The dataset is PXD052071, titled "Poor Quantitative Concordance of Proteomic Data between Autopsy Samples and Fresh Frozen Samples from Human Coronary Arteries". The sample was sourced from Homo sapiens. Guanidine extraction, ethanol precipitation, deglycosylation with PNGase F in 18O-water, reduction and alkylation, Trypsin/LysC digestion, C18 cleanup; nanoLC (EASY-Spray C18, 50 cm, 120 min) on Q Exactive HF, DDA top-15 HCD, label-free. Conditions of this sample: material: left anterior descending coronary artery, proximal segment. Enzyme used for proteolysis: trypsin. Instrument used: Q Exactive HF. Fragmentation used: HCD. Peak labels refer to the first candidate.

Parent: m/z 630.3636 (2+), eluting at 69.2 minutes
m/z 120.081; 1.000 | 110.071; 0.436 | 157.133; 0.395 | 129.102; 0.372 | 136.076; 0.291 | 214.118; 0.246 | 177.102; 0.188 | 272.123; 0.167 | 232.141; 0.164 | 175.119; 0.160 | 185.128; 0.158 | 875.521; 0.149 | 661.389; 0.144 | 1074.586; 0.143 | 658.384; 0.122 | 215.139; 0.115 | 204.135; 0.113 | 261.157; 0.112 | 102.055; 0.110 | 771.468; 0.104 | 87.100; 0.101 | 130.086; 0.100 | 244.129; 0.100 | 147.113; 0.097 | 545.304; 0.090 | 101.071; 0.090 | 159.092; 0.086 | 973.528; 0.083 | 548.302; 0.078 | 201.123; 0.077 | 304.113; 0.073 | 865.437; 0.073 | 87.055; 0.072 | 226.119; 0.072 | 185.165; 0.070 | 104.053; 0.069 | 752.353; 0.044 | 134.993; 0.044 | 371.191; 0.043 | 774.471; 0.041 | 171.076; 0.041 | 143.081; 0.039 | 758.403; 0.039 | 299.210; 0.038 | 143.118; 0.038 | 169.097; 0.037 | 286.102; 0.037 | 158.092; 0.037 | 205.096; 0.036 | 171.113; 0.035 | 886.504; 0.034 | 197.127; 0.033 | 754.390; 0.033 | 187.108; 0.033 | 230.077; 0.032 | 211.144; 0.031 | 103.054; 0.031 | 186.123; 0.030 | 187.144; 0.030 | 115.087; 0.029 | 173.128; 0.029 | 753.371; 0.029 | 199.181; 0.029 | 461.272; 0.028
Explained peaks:
| m/z | ion |
|---|---|
| 147.11 | y1 +K |
| 261.16 | y2 +N |
| 461.27 | y4 +SI |
| 548.30 | y5 +S |
| 661.39 | y6 +L |
| 774.47 | y7 +L |
| 875.52 | y8 +T |
| 272.12 | b3 +GDV |
| 129.10 | y1-H2O |
| 130.09 | y1-NH3 |
| 244.13 | a3 |
| 87.06 | imm(N) |
Best hit: GDVLTLLSSINK, probability 0.99
Mods: none; Protein's organism: Homo sapiens; Measured neutral mass: 1258.713 Da; Residues whose order the peaks leave open: G1-V3, S9-I10